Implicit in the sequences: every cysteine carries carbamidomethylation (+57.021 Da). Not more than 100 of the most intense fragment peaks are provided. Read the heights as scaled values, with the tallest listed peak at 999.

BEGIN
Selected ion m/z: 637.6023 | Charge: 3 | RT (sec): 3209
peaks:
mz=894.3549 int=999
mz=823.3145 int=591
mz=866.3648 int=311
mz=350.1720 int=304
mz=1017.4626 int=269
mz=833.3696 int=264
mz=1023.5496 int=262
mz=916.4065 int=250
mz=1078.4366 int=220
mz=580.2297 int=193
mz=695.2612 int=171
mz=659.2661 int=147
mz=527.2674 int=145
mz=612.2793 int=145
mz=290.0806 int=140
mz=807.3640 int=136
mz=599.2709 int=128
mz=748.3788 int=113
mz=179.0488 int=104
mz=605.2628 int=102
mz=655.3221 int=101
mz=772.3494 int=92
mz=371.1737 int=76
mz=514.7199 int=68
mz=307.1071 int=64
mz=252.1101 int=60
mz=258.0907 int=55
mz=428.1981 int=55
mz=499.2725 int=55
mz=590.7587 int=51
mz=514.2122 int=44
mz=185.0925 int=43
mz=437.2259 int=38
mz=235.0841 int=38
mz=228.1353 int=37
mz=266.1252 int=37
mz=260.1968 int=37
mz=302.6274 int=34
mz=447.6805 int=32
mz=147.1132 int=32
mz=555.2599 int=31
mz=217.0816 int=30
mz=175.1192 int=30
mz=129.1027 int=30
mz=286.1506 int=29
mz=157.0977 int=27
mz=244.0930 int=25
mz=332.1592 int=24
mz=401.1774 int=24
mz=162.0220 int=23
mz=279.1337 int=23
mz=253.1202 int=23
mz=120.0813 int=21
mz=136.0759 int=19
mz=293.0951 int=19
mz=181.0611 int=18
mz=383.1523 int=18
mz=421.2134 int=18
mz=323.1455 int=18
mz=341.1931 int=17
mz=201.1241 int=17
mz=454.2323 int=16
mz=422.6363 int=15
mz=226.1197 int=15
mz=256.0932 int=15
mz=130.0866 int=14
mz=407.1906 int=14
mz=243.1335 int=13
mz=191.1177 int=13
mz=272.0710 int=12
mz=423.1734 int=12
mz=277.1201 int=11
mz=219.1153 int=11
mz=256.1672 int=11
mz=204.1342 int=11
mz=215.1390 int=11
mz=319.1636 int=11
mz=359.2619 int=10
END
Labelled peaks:
y1	179.0488
y2	307.1071
y7	833.3696
b2	266.1252
b3	323.1455
b5	580.2297
b6	695.2612
b7	823.3145
b8	894.3549
b8++	447.6805
b10	1078.4366
y2-NH3	290.0806
b12-H2O++	659.2661
a8	866.3648
int GV-CO	129.1027
int GV	157.0977
int PS	185.0925
int VQ	228.1353
int DQ	244.0930
int PC	258.0907
int PCL	371.1737
int PCLG	428.1981
int PCLGV	527.2674
int PSPCL	555.2599
int PSPCLG	612.2793
int PCLGVQ	655.3221
Assignment: HQGPCDQAPSPCLGVQC
Estimated confidence: 99%
Modifications: only the fixed ones
Monoisotopic mass: 1909.7869 Da
Precursor error: -1.0 ppm
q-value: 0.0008
Protein: Agrin (AGRN, O00468)
Organism: Homo sapiens
Observed mass: 1909.785 Da
Order not shown by the fragments: H1-Q2, P4-C5, P9-S10, P11-V15

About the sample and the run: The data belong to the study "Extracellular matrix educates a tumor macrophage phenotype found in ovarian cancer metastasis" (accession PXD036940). Organism of origin: Homo sapiens. The sample: clinical group: ovarian cancer metastasis; extract: ECM enrichment, urea solubilization, trypsin digest. Digestion protease: trypsin. Instrument for these spectra: Q Exactive.